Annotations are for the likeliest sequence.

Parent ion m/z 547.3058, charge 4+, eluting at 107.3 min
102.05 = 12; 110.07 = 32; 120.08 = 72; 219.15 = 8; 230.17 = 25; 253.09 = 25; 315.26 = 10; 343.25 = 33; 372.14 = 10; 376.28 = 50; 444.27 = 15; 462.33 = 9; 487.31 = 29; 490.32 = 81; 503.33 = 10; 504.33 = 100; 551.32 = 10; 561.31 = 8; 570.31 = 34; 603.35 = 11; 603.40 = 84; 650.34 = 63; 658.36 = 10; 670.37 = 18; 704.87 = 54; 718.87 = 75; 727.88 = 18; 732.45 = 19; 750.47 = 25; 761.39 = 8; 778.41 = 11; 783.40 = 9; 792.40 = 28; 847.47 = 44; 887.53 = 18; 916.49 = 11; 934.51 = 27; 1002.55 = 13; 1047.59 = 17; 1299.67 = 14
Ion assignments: E immonium = 102.05, H immonium = 110.07, F immonium = 120.08, whole tag = 230.17, HD internal = 253.09, a1 = 315.26, b1 = 343.25, y1 = 376.28, y5^2+ = 444.27, a2 = 462.33, y2-17 = 487.31, b2 = 490.32, y2 = 504.33, y7-18^2+ = 561.31, y7^2+ = 570.31, b3 = 603.40, b9^2+ = 650.34, y9^2+ = 670.37, b10^2+ = 718.87, y10^2+ = 727.88, b4 = 732.45, y4 = 750.47, b11-18^2+ = 783.40, b11^2+ = 792.40, b5 = 847.47, y5 = 887.53, b6-18 = 916.49, b6 = 934.51, y6 = 1002.55, b7 = 1047.59, b9 = 1299.67
Best hit: [TMT6plex]-LFIEDSIHDHFVQK[TMT6plex] (99%)
Modified residues: a TMT 6/10/11-plex tag on the N-terminus and a TMT 6/10/11-plex tag on K14; Elemental formula: C96[13C]8H158N22[15N]2O27; Calculated mass: 2185.1937 Da; Mass error: +0.2 ppm; Cleavages seen: 13 of 13; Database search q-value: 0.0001; Protein: 10-formyltetrahydrofolate dehydrogenase (ALDH1L1, A0ABI7XFW3); Observed mass: 2185.194 Da; Order not shown by the fragments: none

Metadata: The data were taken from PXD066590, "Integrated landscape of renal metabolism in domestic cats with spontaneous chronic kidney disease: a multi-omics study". Source organism: Felis catus. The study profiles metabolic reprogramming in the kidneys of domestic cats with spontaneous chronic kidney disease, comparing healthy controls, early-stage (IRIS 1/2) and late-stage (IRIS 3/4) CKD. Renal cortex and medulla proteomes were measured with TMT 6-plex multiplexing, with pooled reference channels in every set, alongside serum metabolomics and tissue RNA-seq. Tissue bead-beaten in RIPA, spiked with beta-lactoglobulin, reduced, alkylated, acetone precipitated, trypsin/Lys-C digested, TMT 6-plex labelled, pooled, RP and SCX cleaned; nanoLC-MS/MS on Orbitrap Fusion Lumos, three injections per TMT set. The sample: material: kidney medulla. Protein digestion was performed with trypsin. MS used: Orbitrap Fusion Lumos.